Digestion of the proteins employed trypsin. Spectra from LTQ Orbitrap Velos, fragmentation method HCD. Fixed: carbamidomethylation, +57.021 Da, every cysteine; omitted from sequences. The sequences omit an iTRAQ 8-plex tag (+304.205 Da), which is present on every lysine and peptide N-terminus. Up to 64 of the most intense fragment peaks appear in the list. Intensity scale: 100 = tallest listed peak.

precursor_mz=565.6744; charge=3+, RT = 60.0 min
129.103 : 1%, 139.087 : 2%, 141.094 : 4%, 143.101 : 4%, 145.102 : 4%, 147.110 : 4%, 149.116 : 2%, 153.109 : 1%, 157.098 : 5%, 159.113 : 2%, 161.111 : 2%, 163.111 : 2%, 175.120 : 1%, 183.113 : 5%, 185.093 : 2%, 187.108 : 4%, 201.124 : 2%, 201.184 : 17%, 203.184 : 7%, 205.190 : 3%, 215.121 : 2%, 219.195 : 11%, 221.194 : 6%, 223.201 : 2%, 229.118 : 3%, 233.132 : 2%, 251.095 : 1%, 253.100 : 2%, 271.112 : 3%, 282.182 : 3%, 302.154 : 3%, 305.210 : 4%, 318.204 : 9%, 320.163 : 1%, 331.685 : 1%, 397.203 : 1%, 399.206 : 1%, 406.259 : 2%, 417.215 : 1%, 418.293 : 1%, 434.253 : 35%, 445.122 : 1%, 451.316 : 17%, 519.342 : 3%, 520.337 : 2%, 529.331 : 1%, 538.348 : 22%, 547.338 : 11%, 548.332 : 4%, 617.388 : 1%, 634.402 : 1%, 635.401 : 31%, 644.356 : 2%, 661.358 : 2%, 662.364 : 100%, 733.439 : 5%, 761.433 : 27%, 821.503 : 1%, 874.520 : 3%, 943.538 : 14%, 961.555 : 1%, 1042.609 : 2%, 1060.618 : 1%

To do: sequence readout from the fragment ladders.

The precursor's neutral mass is 1694.001 Da, given m/z 565.6744 and charge 3+.

Here is the y series, read from the C-terminus and starting from water plus a proton (19.018):
y1 451.316: +432.298 = K(+304.21)
y2 538.348: +87.032 = S
y3 635.401: +97.053 = P
y5 821.503: +186.102 = a gap that could be S + V
Delta (MH+ - last y): 873.51 = an unresolved gap

Series: b; read from: N-terminus; start: a proton (1.007):
b1 434.253: +433.246 = E with the terminal +304.21
b2 547.338: +113.085 = L/I
b3 662.364: +115.026 = D
b4 761.433: +99.069 = V
b5 874.520: +113.087 = L/I
b6 961.555: +87.035 = S
b7 1060.618: +99.063 = V
Last b ion to MH+ minus water: 616.38 = an unresolved gap

EIDVISVPSK, calculated mass 1694.008 Da, is the peptide that was matched. The masses do not tell L from I, so that choice is not read from the ladders.

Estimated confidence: 0.99
Assignments:
- 157.098: int PS-CO
- 159.113: int SV-CO
- 183.113: int IS-H2O
- 185.093: int PS
- 187.108: int SV
- 201.124: int IS
- 229.118: int ID
- 305.210: cleaved tag
- 318.204: y3^2
- 406.259: a1
- 434.253: b1
- 451.316: y1
- 519.342: a2
- 520.337: y2-H2O
- 529.331: b2-H2O
- 538.348: y2
- 547.338: b2
- 548.332: b2+i
- 617.388: y3-H2O
- 635.401: y3
- 644.356: b3-H2O
- 662.364: b3
- 733.439: a4
- 761.433: b4
- 821.503: y5
- 874.520: b5
- 943.538: b6-H2O
- 961.555: b6
- 1042.609: b7-H2O
- 1060.618: b7